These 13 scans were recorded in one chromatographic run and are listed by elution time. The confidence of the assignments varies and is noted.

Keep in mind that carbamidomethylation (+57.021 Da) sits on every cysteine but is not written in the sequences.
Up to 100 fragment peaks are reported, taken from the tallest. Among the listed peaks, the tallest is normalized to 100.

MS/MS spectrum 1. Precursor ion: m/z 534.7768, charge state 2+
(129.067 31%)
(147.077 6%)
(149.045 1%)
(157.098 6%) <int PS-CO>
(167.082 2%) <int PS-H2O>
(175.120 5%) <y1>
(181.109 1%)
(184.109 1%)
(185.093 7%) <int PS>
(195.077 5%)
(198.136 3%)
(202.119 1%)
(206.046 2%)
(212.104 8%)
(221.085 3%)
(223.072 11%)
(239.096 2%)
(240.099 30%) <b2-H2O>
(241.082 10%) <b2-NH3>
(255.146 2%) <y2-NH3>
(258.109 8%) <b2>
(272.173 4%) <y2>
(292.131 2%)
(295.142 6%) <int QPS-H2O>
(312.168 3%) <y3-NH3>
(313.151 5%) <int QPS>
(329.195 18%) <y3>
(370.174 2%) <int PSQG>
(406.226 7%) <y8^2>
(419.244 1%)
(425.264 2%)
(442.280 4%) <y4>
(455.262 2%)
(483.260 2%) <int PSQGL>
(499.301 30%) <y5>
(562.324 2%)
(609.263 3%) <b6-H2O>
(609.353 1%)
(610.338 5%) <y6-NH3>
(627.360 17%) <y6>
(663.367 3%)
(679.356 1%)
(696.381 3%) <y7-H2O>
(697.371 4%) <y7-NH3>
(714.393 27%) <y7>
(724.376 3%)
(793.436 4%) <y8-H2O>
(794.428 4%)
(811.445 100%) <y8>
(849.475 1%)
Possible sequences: {"Q(+0.98)QPSQGLGPR": "more likely than not", "QQ(+0.98)PSQGLGPR": "less likely"}
Measured neutral mass: 1067.539 Da

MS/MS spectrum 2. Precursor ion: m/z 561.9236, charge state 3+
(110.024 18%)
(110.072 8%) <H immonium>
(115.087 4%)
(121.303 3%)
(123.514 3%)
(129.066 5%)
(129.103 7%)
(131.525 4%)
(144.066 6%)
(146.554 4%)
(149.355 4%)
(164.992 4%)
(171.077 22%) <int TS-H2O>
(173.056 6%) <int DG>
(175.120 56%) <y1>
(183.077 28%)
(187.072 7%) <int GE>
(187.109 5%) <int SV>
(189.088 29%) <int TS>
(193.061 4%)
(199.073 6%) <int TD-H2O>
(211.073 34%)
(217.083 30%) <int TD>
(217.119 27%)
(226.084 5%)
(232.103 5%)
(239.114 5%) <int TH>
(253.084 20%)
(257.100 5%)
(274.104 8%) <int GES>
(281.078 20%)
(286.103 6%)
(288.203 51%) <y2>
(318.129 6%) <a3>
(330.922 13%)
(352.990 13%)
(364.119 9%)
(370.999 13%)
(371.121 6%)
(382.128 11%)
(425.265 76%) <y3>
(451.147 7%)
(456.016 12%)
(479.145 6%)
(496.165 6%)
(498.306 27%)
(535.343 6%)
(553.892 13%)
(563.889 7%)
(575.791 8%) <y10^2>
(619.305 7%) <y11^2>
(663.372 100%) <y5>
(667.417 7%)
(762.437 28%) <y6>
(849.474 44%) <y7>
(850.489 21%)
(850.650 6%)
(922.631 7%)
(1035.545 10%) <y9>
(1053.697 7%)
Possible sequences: {"Q(+0.98)TDTSDGESVTHHIR": "highly likely", "QTDTSDGESVTHHIR isolated at M+1": "less likely"}
Formula: C67H106N22O29
Theoretical neutral mass: 1682.7496 Da
Intensity explained: 56%
Measured neutral mass: 1682.749 Da

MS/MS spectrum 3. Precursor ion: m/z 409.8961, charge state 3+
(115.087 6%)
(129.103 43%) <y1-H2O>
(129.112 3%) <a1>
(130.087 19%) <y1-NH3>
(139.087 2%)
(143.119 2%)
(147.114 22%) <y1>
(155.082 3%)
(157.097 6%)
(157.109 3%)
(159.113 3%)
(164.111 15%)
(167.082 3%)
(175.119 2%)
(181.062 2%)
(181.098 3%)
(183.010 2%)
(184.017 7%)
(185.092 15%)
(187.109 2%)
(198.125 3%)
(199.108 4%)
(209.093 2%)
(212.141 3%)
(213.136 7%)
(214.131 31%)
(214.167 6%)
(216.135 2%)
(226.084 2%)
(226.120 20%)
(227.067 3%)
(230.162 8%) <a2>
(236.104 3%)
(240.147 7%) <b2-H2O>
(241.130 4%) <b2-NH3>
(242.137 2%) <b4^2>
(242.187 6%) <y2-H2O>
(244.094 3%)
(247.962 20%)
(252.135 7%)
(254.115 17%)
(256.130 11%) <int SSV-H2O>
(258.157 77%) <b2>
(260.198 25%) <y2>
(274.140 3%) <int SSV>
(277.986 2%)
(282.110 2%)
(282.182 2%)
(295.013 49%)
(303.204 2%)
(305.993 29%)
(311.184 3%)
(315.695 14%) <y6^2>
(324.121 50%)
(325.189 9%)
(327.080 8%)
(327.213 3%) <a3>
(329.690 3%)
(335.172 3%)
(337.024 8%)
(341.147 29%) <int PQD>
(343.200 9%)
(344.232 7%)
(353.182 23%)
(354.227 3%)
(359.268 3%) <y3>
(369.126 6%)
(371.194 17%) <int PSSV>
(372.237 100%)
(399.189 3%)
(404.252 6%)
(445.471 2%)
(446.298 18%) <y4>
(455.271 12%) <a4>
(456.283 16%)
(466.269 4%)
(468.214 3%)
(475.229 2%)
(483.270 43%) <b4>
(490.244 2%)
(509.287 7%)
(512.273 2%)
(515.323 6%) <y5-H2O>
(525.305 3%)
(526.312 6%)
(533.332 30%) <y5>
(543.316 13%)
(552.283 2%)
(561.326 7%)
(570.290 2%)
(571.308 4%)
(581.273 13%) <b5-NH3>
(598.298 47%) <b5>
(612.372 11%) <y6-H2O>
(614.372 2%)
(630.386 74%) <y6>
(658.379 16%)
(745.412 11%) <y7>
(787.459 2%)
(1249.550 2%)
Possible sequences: {"RTPQDPSSVLK": "almost certain"}
Formula: C52H90N16O18
Theoretical neutral mass: 1226.6619 Da
Intensity explained: 47%
Measured neutral mass: 1226.666 Da

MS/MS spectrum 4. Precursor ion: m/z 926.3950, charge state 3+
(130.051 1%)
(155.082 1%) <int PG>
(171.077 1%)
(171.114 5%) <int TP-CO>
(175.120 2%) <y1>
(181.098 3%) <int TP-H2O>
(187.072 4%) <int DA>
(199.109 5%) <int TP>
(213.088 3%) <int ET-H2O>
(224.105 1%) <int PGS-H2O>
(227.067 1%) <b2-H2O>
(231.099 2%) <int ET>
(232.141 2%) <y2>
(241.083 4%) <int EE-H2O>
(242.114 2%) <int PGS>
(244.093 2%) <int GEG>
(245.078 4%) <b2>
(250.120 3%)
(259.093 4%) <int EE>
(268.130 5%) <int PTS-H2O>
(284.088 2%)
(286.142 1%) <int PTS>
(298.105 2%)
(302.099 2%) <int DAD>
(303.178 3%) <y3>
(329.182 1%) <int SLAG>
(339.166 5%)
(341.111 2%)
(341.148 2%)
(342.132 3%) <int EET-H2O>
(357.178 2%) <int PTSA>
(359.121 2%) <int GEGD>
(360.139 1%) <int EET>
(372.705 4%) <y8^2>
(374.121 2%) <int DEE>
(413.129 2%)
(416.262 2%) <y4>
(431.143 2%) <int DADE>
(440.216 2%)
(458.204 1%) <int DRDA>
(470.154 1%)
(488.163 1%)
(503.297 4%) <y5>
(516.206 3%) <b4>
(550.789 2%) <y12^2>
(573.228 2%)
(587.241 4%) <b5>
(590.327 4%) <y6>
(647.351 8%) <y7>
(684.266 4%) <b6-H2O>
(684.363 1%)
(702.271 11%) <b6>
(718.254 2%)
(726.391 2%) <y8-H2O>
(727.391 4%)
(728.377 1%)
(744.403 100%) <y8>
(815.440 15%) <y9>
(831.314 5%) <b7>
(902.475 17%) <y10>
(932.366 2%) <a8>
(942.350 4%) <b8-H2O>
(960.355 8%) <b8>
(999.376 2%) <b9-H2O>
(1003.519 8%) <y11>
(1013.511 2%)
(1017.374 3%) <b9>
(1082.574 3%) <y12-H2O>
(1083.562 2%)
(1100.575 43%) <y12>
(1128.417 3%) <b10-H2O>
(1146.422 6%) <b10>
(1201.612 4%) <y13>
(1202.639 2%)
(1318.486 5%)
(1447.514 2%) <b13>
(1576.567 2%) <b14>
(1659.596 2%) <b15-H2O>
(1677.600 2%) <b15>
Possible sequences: {"EDRDADEEGEGDEETPTSAPGSSLAGR": "almost certain"}
Formula: C108H169N33O53
Theoretical neutral mass: 2776.1543 Da
Intensity explained: 89%
Measured neutral mass: 2776.163 Da

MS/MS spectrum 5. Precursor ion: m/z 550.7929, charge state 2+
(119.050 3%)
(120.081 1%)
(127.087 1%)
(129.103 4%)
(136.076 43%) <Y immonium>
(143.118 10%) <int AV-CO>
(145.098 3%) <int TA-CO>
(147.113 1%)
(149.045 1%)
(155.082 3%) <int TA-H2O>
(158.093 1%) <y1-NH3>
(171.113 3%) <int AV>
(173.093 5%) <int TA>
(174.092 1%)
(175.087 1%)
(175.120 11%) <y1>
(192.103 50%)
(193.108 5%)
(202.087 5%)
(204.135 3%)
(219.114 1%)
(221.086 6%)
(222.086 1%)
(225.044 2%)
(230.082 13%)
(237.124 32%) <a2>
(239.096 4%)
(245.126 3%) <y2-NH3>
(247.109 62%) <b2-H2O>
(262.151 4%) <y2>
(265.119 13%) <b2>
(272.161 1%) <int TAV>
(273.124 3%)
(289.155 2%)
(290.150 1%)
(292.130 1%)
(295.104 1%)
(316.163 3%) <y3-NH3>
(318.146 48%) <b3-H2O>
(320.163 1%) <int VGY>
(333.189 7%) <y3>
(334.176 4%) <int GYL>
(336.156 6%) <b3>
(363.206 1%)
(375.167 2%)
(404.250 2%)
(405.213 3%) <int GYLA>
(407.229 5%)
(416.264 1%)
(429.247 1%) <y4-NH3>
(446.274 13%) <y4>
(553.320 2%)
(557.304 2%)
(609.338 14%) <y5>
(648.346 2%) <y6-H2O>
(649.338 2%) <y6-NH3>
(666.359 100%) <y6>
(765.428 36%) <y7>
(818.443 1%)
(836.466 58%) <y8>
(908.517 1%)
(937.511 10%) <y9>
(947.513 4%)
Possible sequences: {"YTAVGYLASR": "almost certain"}
Formula: C50H77N13O15
Theoretical neutral mass: 1099.5662 Da
Intensity explained: 79%
Measured neutral mass: 1099.571 Da

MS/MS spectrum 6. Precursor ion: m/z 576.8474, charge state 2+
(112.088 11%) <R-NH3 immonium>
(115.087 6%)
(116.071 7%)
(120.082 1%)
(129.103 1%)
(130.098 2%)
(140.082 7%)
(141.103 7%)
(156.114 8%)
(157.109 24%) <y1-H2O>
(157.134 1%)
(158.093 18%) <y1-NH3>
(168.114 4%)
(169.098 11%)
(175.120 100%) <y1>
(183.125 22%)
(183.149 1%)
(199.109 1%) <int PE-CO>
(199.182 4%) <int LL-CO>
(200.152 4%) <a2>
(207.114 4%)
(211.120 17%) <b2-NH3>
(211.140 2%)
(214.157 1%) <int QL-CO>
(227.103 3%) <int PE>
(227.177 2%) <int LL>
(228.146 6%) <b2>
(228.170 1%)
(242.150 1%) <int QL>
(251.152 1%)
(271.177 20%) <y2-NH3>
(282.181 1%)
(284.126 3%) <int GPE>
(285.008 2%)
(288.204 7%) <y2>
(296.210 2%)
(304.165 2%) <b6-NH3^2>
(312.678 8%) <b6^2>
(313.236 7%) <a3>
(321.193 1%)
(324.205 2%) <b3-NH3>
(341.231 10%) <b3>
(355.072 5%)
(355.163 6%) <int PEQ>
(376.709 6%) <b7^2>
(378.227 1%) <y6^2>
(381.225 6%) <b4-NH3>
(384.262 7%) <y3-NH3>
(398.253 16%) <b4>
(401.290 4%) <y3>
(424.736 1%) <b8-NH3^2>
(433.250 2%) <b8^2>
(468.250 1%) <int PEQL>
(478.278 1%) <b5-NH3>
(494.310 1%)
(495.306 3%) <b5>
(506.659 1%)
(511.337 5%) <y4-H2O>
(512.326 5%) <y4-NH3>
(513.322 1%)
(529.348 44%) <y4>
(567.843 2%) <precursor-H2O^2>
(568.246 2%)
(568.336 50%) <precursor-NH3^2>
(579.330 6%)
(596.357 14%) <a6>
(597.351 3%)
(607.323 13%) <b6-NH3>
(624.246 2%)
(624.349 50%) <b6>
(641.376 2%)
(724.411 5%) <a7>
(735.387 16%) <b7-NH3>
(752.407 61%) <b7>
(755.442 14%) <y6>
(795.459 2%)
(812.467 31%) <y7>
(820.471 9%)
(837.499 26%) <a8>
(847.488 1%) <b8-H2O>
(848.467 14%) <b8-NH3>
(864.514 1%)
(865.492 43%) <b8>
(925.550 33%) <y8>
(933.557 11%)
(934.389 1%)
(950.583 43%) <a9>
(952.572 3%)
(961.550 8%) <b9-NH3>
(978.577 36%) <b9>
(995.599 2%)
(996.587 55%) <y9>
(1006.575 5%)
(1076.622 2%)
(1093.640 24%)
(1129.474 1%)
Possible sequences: {"RALGPEQLLR": "almost certain"}
Formula: C50H89N17O14
Theoretical neutral mass: 1151.6775 Da
Intensity explained: 83%
Measured neutral mass: 1151.680 Da

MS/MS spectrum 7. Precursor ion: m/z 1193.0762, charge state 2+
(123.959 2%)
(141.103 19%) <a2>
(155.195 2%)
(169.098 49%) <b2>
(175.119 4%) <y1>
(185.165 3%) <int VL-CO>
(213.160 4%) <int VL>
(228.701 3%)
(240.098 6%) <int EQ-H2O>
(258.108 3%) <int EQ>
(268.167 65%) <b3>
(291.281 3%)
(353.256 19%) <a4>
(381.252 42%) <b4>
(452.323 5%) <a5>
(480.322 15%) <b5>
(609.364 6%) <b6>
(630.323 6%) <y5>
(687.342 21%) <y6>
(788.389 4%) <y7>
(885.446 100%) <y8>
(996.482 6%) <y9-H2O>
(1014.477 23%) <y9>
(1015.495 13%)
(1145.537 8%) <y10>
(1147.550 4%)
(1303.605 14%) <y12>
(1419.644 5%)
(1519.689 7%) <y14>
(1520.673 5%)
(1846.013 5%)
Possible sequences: {"PAVLVEQQTDSAMEPTGPTQER isolated at M+1": "highly likely"}
Formula: C99H162N28O38S
Theoretical neutral mass: 2383.1326 Da
Intensity explained: 91%
Measured neutral mass: 2384.138 Da (M+1 peak)

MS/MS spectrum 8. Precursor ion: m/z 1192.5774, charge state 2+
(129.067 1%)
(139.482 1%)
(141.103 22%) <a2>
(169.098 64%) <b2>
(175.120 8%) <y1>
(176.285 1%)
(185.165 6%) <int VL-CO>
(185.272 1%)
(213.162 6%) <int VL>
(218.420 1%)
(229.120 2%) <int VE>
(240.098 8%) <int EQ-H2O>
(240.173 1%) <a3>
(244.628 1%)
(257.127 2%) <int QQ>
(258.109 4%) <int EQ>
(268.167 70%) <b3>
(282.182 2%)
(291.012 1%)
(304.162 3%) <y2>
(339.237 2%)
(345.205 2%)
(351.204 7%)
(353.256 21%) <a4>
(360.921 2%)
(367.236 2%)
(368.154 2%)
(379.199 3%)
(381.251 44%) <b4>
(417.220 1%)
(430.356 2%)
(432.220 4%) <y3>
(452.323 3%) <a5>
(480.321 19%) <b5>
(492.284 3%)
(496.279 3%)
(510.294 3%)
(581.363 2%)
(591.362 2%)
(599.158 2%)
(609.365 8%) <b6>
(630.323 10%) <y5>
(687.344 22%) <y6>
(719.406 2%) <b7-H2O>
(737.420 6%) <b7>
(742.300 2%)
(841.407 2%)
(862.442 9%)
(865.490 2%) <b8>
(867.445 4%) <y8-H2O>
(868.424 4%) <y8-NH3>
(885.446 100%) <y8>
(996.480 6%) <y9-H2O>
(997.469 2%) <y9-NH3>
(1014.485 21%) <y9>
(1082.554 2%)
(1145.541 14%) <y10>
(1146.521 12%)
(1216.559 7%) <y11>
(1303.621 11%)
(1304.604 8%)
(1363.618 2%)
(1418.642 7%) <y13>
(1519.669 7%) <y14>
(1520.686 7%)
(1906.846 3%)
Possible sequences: {"PAVLVEQQTDSAMEPTGPTQER": "almost certain"}
Formula: C99H162N28O38S
Theoretical neutral mass: 2383.1326 Da
Intensity explained: 83%
Measured neutral mass: 2383.140 Da

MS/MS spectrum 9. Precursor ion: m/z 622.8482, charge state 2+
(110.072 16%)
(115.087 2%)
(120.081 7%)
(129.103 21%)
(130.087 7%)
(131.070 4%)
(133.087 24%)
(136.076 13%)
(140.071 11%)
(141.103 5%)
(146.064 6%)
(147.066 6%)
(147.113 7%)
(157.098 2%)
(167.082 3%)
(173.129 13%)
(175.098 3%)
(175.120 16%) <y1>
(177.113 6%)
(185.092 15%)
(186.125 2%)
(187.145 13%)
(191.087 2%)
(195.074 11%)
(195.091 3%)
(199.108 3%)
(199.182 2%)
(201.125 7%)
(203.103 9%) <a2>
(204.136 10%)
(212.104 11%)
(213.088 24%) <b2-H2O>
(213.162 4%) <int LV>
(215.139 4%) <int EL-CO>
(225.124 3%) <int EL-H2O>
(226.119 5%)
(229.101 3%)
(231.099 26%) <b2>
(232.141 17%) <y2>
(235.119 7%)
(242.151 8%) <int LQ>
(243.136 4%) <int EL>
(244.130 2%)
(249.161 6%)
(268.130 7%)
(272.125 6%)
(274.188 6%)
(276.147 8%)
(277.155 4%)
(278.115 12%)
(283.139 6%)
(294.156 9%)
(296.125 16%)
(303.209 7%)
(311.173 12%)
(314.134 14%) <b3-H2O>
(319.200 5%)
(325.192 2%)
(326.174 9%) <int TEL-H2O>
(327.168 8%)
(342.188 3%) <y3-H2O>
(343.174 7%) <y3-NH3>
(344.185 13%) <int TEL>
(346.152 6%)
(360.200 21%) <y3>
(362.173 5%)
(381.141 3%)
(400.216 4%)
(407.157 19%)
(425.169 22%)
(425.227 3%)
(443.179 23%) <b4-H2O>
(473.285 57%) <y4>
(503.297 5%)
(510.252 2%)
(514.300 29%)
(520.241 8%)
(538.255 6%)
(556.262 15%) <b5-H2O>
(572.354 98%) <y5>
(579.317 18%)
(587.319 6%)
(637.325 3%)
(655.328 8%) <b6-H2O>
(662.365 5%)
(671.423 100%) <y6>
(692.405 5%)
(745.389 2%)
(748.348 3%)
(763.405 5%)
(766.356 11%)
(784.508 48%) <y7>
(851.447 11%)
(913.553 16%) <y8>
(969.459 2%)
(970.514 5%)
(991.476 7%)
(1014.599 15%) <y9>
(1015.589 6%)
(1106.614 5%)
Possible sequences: {"ETTELVVLQGR": "almost certain"}
Formula: C53H93N15O19
Theoretical neutral mass: 1243.6772 Da
Intensity explained: 49%
Measured neutral mass: 1243.682 Da

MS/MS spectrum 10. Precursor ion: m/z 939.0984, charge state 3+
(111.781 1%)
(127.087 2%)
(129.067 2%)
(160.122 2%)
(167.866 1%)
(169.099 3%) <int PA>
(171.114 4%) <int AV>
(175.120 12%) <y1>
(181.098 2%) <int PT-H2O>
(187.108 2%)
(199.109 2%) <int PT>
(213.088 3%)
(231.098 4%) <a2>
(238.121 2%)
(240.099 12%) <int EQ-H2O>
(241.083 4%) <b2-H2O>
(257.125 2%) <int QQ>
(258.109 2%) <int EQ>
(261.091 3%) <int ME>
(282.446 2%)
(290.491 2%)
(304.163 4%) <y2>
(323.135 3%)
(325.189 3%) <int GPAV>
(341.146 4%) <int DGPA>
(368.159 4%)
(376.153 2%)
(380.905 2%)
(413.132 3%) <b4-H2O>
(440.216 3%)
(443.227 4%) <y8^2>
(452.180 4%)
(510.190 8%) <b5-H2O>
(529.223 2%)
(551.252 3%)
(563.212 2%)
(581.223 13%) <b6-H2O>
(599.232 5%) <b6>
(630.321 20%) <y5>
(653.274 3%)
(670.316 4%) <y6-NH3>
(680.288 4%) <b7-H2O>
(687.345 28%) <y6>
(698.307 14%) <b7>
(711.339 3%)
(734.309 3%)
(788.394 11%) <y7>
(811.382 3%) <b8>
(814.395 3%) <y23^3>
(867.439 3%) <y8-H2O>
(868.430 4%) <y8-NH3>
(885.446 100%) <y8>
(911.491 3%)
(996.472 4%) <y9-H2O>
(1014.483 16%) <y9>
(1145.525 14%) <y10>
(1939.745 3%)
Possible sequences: {"EEDGPAVLVEQQTDSAMEPTGPTQER isolated at M+1": "highly likely"}
Formula: C115H184N32O48S
Theoretical neutral mass: 2813.2661 Da
Intensity explained: 85%
Measured neutral mass: 2814.273 Da (M+1 peak)

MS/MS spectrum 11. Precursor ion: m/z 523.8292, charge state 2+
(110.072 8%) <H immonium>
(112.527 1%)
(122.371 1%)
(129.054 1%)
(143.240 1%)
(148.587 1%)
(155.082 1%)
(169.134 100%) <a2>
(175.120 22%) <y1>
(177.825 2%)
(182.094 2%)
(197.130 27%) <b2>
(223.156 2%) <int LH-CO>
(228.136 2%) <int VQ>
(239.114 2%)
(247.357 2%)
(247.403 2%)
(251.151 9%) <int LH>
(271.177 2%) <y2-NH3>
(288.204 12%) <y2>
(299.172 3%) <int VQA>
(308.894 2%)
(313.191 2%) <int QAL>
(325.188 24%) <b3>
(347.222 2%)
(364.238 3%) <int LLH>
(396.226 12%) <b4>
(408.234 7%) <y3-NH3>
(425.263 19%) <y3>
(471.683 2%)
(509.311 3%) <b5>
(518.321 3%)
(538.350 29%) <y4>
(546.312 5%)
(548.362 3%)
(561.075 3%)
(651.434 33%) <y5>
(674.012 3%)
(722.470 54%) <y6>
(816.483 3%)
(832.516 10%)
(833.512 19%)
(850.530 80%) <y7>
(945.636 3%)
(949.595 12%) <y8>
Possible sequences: {"PVQALLHLR": "almost certain"}
Formula: C48H83N15O11
Theoretical neutral mass: 1045.6396 Da
Intensity explained: 86%
Measured neutral mass: 1045.644 Da

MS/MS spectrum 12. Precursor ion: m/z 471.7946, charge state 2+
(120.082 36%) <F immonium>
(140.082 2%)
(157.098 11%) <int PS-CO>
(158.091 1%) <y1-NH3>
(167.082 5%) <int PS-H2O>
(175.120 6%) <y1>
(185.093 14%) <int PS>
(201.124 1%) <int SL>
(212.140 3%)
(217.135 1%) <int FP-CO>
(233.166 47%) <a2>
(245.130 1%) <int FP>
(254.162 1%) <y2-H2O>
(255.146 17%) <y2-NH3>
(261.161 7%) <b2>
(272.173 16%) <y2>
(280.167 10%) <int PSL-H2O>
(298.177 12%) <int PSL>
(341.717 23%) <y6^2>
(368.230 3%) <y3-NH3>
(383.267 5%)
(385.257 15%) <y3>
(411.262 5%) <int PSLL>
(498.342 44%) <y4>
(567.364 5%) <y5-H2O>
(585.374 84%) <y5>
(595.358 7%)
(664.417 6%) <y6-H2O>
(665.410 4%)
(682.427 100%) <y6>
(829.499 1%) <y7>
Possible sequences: {"IFPSLLPR": "almost certain"}
Formula: C46H75N11O10
Theoretical neutral mass: 941.5698 Da
Intensity explained: 96%
Measured neutral mass: 941.575 Da

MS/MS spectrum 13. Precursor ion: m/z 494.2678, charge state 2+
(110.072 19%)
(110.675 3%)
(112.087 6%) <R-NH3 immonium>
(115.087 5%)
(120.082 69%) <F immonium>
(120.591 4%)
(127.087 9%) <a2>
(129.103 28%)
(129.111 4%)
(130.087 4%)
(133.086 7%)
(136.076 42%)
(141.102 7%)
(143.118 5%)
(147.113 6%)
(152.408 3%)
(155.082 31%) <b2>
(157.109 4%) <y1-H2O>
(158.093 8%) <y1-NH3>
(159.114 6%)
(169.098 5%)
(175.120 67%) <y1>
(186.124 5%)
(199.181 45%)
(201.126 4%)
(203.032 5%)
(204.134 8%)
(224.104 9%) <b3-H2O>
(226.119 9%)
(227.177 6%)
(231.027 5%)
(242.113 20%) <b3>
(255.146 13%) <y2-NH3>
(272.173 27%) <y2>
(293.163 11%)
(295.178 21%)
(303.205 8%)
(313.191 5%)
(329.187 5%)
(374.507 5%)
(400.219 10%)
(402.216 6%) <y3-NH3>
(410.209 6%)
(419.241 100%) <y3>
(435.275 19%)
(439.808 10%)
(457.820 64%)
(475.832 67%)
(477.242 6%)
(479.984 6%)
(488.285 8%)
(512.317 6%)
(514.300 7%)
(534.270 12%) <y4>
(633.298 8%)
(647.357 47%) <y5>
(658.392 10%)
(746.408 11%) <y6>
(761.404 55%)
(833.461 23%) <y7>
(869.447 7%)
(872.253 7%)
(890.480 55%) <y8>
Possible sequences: {"PGSVLDFPR": "almost certain"}
Formula: C45H70N12O13
Theoretical neutral mass: 986.5185 Da
Intensity explained: 47%
Measured neutral mass: 986.521 Da

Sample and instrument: The analysed material came from Homo sapiens. Fragmentation used: HCD.